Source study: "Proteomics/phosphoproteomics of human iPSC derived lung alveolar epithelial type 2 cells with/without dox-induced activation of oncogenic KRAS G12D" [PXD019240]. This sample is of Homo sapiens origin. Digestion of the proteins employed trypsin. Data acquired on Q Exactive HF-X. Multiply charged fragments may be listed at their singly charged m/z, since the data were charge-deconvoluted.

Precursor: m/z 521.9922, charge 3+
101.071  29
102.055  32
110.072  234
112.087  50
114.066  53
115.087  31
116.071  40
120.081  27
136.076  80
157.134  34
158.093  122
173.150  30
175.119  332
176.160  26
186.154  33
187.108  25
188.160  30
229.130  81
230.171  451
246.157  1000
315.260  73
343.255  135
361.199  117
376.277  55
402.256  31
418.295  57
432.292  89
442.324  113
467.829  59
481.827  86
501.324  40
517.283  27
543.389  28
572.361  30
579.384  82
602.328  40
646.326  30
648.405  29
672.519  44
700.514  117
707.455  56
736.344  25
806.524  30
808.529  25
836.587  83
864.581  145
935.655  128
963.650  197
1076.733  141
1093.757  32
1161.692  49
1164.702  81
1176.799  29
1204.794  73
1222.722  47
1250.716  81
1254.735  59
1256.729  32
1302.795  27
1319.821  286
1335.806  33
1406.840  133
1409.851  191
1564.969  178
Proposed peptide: (tmt)-LK(tmt)YVLQDAR
Est. probability: 99%
Elemental formula: C66[13C]8H124N16[15N]2O18; Theoretical neutral mass: 1562.9550 Da; Matched intensity: 44%; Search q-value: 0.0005; From protein: YTH domain-containing protein 1 (YTHDC1, Q96MU7); Protein positions: 348-356; Species: Homo sapiens; Measured neutral mass: 1562.955 Da; Order taken from the database: L5-D7
Ions assigned: 101.071 is Q immonium | 112.087 is R-NH3 immonium | 136.076 is Y immonium | 158.093 is y_1-NH3 | 175.119 is y_1 | 229.130 is y_2-NH3 | 230.171 is whole tag | 246.157 is y_2 | 315.260 is a_1 | 343.255 is b_1 | 432.292 is b_3++ | 481.827 is b_4++ | 602.328 is y_5 | 672.519 is a_2 | 700.514 is b_2